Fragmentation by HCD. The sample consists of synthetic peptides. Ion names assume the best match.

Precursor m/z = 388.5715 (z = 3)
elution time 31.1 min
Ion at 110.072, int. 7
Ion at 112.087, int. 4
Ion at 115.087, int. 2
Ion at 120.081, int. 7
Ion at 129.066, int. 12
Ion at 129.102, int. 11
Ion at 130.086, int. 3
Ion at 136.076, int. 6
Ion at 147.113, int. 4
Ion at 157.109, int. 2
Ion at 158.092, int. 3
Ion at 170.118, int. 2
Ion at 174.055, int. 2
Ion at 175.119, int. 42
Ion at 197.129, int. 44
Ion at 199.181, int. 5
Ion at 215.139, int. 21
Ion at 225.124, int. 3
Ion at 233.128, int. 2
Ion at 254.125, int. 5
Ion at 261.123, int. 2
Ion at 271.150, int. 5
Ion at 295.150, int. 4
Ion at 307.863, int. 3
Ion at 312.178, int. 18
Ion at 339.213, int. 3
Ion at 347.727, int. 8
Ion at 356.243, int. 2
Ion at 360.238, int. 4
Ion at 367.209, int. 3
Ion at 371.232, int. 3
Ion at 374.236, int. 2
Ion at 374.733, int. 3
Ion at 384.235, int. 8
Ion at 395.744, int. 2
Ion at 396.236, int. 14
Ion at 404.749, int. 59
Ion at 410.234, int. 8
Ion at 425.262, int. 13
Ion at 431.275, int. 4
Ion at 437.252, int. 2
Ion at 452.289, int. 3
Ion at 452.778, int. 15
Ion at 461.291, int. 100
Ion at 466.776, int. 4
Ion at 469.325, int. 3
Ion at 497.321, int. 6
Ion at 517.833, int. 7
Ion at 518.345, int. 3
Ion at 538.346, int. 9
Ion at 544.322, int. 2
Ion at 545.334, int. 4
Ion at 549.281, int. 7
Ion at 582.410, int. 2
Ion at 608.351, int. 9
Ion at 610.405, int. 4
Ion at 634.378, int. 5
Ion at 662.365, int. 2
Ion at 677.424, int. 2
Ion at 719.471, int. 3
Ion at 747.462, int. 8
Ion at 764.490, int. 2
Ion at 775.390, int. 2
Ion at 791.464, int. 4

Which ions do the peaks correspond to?
y7(2+): 461.291
y6(2+): 404.749
y1: 175.119
a2: 215.139
y2: 312.178
y7-NH3(2+): 452.778
y6-NH3(2+): 396.236
y3: 425.262
y4: 538.346
b5-H2O: 608.351
int(LNR): 384.235
y5(2+): 347.727
Imm-H: 110.072
y8(2+): 517.833
int(ILNR): 497.321
int(NR): 271.150
y2-NH3: 295.150
Imm-R-NH3: 112.087
y6-NH3: 791.464
y1-NH3: 158.092
b2-H2O: 225.124
y5-NH3(2+): 339.213
y7(3+): 307.863
y5-NH3: 677.424
y1-H2O: 157.109

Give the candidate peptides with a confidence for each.
- EILNRLLHR | 0.99